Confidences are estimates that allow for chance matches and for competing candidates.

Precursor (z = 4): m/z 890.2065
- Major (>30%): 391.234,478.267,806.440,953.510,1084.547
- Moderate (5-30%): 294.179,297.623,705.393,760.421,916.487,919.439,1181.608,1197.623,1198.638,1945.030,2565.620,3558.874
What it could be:
* AFEGVKGVAGIESLSKELEGQC[+57.0215]ALMFTNISPFK (confidence 90%)
PTMs: carbamidomethylation on C22
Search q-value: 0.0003
Source protein: Large ribosomal subunit protein uL10 (rpl10p, A0A060HH77)
Location: 71-103
Protein's organism: Nitrososphaera viennensis
Neutral mass: 3556.797 Da
Stretches of unproven order: A1-G10, I11-E19, G20-A23, N28-I29, F32-K33
Fragment ions:
- 294.179: y2
- 391.234: y3
- 478.267: y4
- 705.393: y6
- 806.440: y7
- 916.487: b10
- 953.510: y8
- 1084.547: y9
- 1197.623: y10
- 1945.030: b19

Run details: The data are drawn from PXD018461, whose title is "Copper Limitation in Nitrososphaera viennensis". The analysed material came from Nitrososphaera viennensis EN76. Conditions of this sample: strain: EN76; material: cells; treatment: copper limitation (TETA chelator); time: 13 days; extract: TRIzol protein extract. Proteins were proteolysed with trypsin. These spectra were measured on Q Exactive Plus. Where isotope peaks gave a fragment's charge, it was converted to its singly charged m/z.